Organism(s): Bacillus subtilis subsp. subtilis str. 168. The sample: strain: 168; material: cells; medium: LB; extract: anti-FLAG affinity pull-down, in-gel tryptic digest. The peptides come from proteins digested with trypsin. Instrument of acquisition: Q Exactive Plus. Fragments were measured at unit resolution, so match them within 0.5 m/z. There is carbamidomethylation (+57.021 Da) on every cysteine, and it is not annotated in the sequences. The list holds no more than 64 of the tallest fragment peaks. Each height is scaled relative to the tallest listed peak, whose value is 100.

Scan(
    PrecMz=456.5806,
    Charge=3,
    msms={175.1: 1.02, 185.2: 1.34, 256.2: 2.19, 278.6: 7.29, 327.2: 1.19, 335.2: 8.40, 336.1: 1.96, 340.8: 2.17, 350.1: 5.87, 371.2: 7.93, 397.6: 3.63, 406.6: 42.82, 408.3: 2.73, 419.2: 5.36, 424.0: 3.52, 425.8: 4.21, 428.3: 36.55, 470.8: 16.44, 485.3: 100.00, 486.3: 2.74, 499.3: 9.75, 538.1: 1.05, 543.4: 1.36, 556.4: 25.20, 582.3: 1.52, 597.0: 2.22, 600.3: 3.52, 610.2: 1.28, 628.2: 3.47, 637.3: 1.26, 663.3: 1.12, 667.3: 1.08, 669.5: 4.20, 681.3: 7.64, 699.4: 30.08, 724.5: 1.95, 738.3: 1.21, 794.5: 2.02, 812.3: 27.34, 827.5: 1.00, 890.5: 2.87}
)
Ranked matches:
* PASEGTGVIAGGPVR: 99%
Calculated monoisotopic mass: 1366.7205 Da | Bonds covered: 6 of 14 | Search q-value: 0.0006 | Protein match: Small ribosomal subunit protein uS5 (rpsE, P21467) | Organism: Bacillus subtilis | Stretches of unproven order: P1-G7, P13-R15
Matched peaks: y6++ (278.6); y7++ (335.2); b8++ (350.1); y3+ (371.2); b9++ (406.6); y4+ (428.3); b11++ (470.8); y5+ (485.3); y5+ 13C (486.3); b12++ (499.3); y6+ (556.4); b7+ (600.3); y7+ (669.5); b8-H2O+ (681.3); b8+ (699.4); b9-H2O+ (794.5); b9+ (812.3)